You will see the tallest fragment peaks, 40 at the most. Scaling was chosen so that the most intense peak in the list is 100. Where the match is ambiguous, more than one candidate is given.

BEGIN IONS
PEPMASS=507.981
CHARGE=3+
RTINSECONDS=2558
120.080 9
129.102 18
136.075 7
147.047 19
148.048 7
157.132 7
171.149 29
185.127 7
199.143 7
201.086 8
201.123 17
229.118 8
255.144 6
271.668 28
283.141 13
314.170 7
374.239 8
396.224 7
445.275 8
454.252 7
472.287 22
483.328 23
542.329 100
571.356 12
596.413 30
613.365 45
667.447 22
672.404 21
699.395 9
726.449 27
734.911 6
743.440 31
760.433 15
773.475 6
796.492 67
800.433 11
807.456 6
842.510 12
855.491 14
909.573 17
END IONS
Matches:
1) KVALALAELAPANLK (very high)
Monoisotopic mass: 1520.9290 Da
Cleavages seen: 8 of 14
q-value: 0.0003
Neutral mass: 1520.921 Da
Peak annotations: y1-H2O (129.10), int(AL-CO) (157.13), int(AL) (185.13), int(AE) (201.09), y5++ (271.67), int(PAN) (283.14), int(LAE) (314.17), y3 (374.24), int(PANL) (396.22), y4 (445.28), b5 (483.33), y5 (542.33), b6 (596.41), y6 (613.37), b7 (667.45), y7 (726.45), b8 (796.49), y8 (855.49), b9 (909.57)

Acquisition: Enzymatic digestion was performed using trypsin. The spectra come from LTQ Orbitrap Elite, and fragmentation was by HCD.